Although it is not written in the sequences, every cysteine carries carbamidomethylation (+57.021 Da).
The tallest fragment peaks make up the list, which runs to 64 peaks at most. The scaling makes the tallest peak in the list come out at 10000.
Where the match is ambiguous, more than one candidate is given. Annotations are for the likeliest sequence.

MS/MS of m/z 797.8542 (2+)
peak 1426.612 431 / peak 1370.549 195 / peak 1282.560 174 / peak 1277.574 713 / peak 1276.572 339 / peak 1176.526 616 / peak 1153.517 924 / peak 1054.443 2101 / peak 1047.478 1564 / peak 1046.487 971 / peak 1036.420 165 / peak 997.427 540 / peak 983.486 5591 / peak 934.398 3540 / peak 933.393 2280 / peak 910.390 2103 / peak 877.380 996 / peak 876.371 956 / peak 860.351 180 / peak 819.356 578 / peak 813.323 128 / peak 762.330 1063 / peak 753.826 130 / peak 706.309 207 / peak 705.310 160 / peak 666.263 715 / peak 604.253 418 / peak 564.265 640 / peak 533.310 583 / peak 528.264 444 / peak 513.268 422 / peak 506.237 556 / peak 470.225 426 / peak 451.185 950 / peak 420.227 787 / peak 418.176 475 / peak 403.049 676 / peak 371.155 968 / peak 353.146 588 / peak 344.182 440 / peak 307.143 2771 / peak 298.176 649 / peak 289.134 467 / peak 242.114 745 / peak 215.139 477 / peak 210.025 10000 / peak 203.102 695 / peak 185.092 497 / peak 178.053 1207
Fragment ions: 307.143 y2 +CK | 506.237 y4 +AQ | 666.263 y5 +C | 813.323 y6 +F | 910.390 y7 +P | 997.427 y8 +S | 1054.443 y9 +G | 1153.517 y10 +V | 1282.560 y11 +E | 1426.612 y13 +GS | 762.330 y14²⁺ +P | 289.134 y2-H2O | 418.176 y3-NH3 | 1036.420 y9-H2O | 753.826 y14-NH3²⁺ | 242.114 internal PGS | 371.155 internal PGSE | 470.225 internal PGSEV | 604.253 internal PFCAQ
Potential peptides:
  APGSEVGSPFCAQCK | 0.99
Modifications: only the fixed ones
Bond coverage: 11 of 14
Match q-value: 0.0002
Neutral mass: 1593.694 Da
Specificity: one end was not made by the enzyme
Stretches of unproven order: G3-S4, A12-Q13, C14-K15

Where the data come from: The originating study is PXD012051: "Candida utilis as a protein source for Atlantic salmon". Organism: Salmo salar. Conditions of this sample: material: blood plasma. Proteins were subjected to digestion with trypsin. Acquisition was done on Q Exactive.